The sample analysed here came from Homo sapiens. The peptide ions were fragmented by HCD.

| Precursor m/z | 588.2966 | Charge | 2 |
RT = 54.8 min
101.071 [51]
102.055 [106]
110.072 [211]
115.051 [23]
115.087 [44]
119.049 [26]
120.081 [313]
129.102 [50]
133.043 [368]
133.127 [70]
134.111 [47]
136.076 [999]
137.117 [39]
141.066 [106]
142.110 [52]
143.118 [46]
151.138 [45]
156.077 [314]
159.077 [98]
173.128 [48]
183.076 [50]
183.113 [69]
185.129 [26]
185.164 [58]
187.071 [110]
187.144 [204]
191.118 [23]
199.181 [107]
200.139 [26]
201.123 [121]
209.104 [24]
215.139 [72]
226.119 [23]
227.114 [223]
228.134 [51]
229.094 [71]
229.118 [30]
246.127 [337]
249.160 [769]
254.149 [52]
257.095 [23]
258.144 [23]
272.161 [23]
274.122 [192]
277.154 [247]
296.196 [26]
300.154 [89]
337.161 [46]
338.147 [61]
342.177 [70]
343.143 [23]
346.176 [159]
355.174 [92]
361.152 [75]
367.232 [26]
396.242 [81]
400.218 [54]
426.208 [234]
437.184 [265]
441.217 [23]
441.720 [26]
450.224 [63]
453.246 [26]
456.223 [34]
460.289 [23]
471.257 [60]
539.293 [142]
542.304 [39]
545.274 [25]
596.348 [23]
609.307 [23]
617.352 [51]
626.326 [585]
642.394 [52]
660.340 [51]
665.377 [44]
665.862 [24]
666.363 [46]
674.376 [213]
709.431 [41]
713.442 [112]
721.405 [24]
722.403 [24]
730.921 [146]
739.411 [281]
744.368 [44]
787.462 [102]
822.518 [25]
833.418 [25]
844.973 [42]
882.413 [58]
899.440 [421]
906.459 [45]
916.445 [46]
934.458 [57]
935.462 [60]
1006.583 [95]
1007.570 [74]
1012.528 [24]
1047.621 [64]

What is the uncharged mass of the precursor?
Subtract 1.00728 from the m/z and multiply the result by 2: 1174.579 Da.

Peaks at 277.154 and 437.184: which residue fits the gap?
The interval measures 160.030 and matches cysteine (C) with carbamidomethylation, residue mass 160.031.

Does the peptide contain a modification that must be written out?
Yes, carbamidomethylation on C3.

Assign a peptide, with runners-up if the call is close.
YLC(cam)ISLAQAH
Match confidence: 0.99

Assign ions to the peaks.
101.071 (imm. Q) | 110.072 (imm. H) | 133.043 (imm. C(cam)) | 136.076 (imm. Y) | 156.077 (y1) | 173.128 (internal-IS-CO) | 183.113 (internal-IS-H2O) | 185.129 (internal-LA) | 201.123 (internal-IS) | 209.104 (y2-H2O) | 227.114 (y2) | 246.127 (internal-LC(cam)-CO) | 249.160 (a2) | 254.149 (internal-SLA-H2O) | 272.161 (internal-SLA) | 274.122 (internal-LC(cam)) | 277.154 (b2) | 337.161 (y3-H2O) | 338.147 (y3-NH3) | 343.143 (internal-C(cam)IS-H2O) | 355.174 (y3) | 361.152 (internal-C(cam)IS) | 400.218 (internal-SLAQ) | 426.208 (y4) | 437.184 (b3) | 441.217 (y8-H2O++) | 441.720 (y8-H2O++ iso1) | 450.224 (y8++) | 539.293 (y5) | 609.307 (y6-NH3) | 626.326 (y6) | 721.405 (y7-H2O) | 739.411 (y7) | 882.413 (y8-NH3) | 899.440 (y8) | 1012.528 (y9)

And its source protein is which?
eEF1A lysine and N-terminal methyltransferase (METTL13, Q8N6R0), residues 156 to 165.

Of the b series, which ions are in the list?
b2 and b3.